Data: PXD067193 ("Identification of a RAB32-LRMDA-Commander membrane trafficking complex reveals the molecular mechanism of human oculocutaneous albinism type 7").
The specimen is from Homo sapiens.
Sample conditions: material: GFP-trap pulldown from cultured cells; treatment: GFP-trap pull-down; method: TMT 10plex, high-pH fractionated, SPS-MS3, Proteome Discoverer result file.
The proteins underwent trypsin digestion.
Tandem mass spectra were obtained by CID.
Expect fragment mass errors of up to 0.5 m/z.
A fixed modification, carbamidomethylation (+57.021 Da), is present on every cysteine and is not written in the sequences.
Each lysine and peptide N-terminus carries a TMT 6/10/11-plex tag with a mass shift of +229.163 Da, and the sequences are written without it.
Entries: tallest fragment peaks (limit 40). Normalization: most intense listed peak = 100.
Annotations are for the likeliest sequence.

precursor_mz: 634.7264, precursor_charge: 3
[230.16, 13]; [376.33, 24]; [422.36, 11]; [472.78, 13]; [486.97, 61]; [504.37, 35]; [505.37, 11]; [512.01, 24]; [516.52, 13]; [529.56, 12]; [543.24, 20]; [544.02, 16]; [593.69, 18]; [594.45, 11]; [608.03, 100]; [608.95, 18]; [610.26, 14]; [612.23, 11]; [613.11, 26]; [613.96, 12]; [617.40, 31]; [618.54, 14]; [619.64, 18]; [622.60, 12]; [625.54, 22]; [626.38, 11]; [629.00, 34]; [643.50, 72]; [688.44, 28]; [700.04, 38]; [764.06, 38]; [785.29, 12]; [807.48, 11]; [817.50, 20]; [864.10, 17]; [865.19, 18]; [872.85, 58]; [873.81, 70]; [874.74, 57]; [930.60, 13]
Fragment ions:
* 376.33 = y1
* 504.37 = y2
* 617.40 = y3
* 688.44 = y4
* 817.50 = y5
* 930.60 = y6
* 422.36 = b3^2
* 486.97 = b4^2
* 543.24 = b5^2
* 608.03 = b6^2
* 643.50 = b7^2
* 700.04 = b8^2
* 764.06 = b9^2
* 629.00 = parent-H2O^3
* 505.37 = y2+i
* 618.54 = y3+i
Candidates:
* KQQELEALQK (confidence 99%)
Mods: only the fixed ones | Chemical formula: C76[13C]12H151N18[15N]3O24 | Theoretical neutral mass: 1901.1554 Da | Matched intensity: 52% | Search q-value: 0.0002 | Taxon: Homo sapiens | Residues the ladder does not order: K1-Q3